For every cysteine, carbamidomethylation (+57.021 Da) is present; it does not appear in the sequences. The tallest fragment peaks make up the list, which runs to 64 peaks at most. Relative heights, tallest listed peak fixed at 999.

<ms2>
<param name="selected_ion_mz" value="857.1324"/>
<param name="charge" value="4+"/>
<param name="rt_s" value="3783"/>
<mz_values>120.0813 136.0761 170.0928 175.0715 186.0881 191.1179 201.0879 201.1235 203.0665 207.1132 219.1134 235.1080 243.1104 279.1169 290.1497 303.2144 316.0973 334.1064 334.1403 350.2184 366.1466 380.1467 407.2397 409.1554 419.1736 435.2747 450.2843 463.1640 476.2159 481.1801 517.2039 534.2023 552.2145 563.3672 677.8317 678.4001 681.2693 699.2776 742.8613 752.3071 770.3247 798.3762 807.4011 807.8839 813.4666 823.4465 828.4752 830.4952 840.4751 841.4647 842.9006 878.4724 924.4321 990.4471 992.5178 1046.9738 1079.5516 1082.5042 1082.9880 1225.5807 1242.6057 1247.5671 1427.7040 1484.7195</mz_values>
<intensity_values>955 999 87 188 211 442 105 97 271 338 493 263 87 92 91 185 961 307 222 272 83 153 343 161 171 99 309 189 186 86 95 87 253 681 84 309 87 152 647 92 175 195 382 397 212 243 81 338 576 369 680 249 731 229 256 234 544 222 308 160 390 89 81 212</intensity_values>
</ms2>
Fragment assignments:
y2 303.2144
y3 450.2843
y4 563.3672
y5 678.4001
y7 878.4724
y8 992.5178
y9 1079.5516
y10 1242.6057
y12 1427.7040
y13 1484.7195
y13++ 742.8613
y15++ 842.9006
y16++ 924.4321
y18++ 1046.9738
y19++ 1082.5042
b2 203.0665
b3 334.1064
b4 481.1801
b5 552.2145
b6 699.2776
b7 770.3247
y10-NH3 1225.5807
y14-H2O++ 798.3762
b3-H2O 316.0973
b4-H2O 463.1640
b5-H2O 534.2023
b6-H2O 681.2693
b7-H2O 752.3071
a2 175.0715
AN internal 186.0881
FA-CO internal 191.1179
AE internal 201.0879
AY-CO internal 207.1132
FA internal 219.1134
AY internal 235.1080
GGQ internal 243.1104
MF internal 279.1169
AFA internal 290.1497
SMF internal 366.1466
YTD internal 380.1467
NMY internal 409.1554
Imm-F 120.0813
Imm-Y 136.0761
Top hit: DSMFAFAYTDLANMYAEGGQYSNAEDIFRK
Confidence: 0.99
Close rivals: none close
Elemental formula: C152H217N37O50S2
Precursor error: -0.3 ppm
Matched intensity: 73%
Source protein: Interferon-induced protein with tetratricopeptide repeats 5 (IFIT5, Q13325)
Residues: 334-363
Measured neutral mass: 3424.500 Da
Order taken from the database: D1-S2, Y8-L11, N13-M14, A16-E17, G19-Q20, A24-E25, R29-K30

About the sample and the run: Taxonomy: Homo sapiens. The digest was prepared with trypsin. Fragmentation was carried out by HCD.